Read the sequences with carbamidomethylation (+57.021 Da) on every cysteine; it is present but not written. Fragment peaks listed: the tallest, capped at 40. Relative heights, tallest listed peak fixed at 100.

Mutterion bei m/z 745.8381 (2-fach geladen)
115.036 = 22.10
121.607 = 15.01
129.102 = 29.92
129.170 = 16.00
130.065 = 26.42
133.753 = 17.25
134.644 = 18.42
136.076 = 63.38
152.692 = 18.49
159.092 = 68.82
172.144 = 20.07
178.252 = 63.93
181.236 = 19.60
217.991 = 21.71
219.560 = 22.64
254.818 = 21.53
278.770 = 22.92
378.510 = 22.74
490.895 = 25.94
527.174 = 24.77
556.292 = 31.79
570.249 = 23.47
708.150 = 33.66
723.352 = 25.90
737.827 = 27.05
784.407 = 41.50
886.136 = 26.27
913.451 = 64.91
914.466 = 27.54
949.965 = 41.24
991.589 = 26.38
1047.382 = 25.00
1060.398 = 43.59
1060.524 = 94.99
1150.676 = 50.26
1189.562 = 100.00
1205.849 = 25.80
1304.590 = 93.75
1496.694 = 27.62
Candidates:
1. WDEFEDILEER(+10.01) (99%)
Mods: a heavy SILAC label on R11 | Chemical formula: C60[13C]6H93N11[15N]4O24 | Calculated monoisotopic mass: 1489.6601 Da | Cleavages seen: 6 of 10 | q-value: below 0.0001 | Protein's organism: Homo sapiens | Neutral mass: 1489.662 Da | Order taken from the database: D6-I7, L8-R11
Interpreted peaks: y4 = 556.292, y6 = 784.407, y7 = 913.451, y8 = 1060.524, y9 = 1189.562, y10 = 1304.590, imm(W) = 159.092

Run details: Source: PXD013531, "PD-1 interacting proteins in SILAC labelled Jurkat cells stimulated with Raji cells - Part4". The origin of the sample is Homo sapiens. Experimental condition: strain: Jurkat T cells with heavy-labelled Raji B cells; material: PD-1-OST affinity-purified complexes from cell lysate; extract: Strep-Tactin affinity purification. The proteins underwent trypsin digestion. The data come from Orbitrap Fusion Lumos. Processing: isotope clusters collapsed and converted to charge 1; other peaks left as measured.